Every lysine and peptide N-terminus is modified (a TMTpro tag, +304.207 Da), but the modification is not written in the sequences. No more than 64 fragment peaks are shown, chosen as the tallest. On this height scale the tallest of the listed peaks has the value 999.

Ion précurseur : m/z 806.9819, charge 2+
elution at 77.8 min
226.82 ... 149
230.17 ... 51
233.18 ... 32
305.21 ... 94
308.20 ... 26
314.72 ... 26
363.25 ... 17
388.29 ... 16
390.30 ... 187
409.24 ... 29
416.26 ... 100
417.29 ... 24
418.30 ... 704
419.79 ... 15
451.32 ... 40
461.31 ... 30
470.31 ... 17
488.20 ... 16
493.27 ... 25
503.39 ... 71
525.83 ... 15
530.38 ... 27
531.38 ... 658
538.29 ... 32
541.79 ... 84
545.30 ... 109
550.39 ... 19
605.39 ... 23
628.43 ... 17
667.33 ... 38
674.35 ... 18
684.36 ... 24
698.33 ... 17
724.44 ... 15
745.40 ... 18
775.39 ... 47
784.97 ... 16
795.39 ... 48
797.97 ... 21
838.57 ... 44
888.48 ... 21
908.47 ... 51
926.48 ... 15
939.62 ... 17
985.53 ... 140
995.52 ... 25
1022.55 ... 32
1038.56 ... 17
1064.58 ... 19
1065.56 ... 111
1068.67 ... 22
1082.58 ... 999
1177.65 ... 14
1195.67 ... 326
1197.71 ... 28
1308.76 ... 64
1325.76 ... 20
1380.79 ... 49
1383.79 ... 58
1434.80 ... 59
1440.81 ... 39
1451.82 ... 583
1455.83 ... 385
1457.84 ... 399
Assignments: 416.26 is y3, 545.30 is y4, 674.35 is y5, 775.39 is y6, 888.48 is y7, 985.53 is y8, 493.27 is y8(2+), 1082.58 is y9, 541.79 is y9(2+), 1195.67 is y10, 418.30 is b1, 531.38 is b2, 628.43 is b3, 838.57 is b5, 939.62 is b6, 1068.67 is b7, 1197.71 is b8, 1325.76 is b9, 1064.58 is y9-H2O, 1065.56 is y9-NH3, 1177.65 is y10-H2O, 390.30 is a1, 503.39 is a2, 797.97 is prec-H2O(2+), 308.20 is int LPP, 409.24 is int PPIT, 488.20 is int TEEQ, 538.29 is int PPITE, 667.33 is int PPITEE, 698.33 is int PITEEQ, 305.21 is whole tag
Suggested sequence: LLPPITEEQIR
P(correct): 0.99
Chemical formula: C67[13C]7H126N16[15N]2O21; Matched intensity: 63%; Bond coverage: 9 of 10

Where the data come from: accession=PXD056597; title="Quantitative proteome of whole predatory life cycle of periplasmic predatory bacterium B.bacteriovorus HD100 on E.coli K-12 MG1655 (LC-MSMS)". Species: Bdellovibrio bacteriovorus HD100. Experimental condition: strain: HD100 and K-12 MG1655; material: cell pellet; genotype: wild type; medium: Ca/HEPES buffer. The proteins underwent trypsin digestion. Measurements were performed with Orbitrap Fusion Lumos as the instrument.